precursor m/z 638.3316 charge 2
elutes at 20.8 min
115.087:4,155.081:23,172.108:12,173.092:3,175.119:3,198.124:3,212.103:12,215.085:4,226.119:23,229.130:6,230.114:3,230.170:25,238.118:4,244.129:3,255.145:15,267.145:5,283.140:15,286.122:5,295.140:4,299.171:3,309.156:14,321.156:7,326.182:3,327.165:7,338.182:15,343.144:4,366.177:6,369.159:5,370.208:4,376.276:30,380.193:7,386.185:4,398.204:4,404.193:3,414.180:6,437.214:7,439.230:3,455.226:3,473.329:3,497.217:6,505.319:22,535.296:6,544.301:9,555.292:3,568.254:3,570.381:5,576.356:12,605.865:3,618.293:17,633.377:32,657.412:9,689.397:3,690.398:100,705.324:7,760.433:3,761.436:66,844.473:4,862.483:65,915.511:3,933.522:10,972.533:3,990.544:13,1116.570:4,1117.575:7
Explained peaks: 376.28: y1; 505.32: y2; 576.36: y3; 633.38: y4; 690.40: y5; 761.44: y6; 862.48: y7; 933.52: y8; 990.54: y9; 544.30: y10^2+; 286.12: b3; 343.14: b4; 414.18: b5; 844.47: y7-H2O; 915.51: y8-H2O; 972.53: y9-H2O; 535.30: y10-H2O^2+; 497.22: b6-H2O; 568.25: b7-H2O; 386.19: a5; 155.08: int(GP); 173.09: int(AT); 212.10: int(GPG); 226.12: int(PGA); 230.11: int(GAT); 244.13: int(ATA); 283.14: int(GPGA); 327.17: int(PGAT); 398.20: int(PGATA); 455.23: int(PGATAG); 230.17: cleaved tag
Sequence: MGPGATAGGAEK[TMT6plex]
Estimated probability: 99%
Not ruled out: none found
Elemental formula: C50[13C]4H91N14[15N]O18S
Theoretical neutral mass: 1274.6492 Da
Mass error: -0.4 ppm
Backbone bonds with an ion: 10 of 11
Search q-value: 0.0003
From protein: Ras-related protein Rab-1A (Rab1a, P62821)
Location: 176-187
Protein's organism: Mus musculus

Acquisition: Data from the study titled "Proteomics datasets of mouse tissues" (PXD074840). Organism of origin: Mus musculus. The sample: strain: C57BL/6N; sex: male and female mixed in TMT set. Proteins were subjected to digestion with trypsin. Fragmentation was carried out by HCD, with Orbitrap Exploris 240 as the instrument.